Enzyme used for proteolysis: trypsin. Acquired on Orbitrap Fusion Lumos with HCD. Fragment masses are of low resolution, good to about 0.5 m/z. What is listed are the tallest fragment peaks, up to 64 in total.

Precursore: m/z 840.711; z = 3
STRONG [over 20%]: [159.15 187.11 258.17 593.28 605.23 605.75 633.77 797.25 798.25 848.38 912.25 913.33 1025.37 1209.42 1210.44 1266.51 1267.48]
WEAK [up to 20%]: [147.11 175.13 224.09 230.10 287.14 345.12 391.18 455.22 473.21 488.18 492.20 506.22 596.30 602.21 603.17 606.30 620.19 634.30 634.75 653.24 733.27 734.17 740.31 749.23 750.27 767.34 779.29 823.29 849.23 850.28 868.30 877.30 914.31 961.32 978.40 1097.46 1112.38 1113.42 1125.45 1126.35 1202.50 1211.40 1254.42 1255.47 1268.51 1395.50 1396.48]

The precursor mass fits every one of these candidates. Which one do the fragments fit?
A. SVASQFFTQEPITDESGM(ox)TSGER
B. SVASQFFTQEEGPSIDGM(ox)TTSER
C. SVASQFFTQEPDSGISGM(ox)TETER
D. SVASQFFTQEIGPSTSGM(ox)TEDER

B - SVASQFFTQEEGPSIDGM(ox)TTSER. b and y ion matches: 12 for A, 24 for B, 12 for C and 11 for D.

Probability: 99%
Interpreted peaks: 912.25: y8, 605.23: y11++, 913.33: y8 isotope, 797.25: y7, 1209.42: y11, 1266.51: y12, 159.15: a2, 633.77: y12++, 187.11: b2, 1025.37: y9, 1267.48: y12 isotope, 593.28: y5, 1210.44: y11 isotope, 258.17: b3, 798.25: y7 isotope, 1112.38: y10, 602.21: b6-H2O, 492.20: y4, 391.18: y3, 620.19: b6, 749.23: b7-H2O, 767.34: b7, 455.22: b5-H2O, 473.21: b5, 345.12: b4, 740.31: y6, 1097.46: a10, 1125.45: b10, 877.30: y16++, 287.14: y2-NH3, 596.30: y11-H2O++, 978.40: b9-H2O, 779.29: y7-H2O, 175.13: y1, 1396.48: y13 isotope, 1126.35: b10 isotope, 1113.42: y10 isotope, 230.10: a3, 1395.50: y13, 868.30: b8 or y16-H2O++, 1254.42: b11, 1255.47: b11 isotope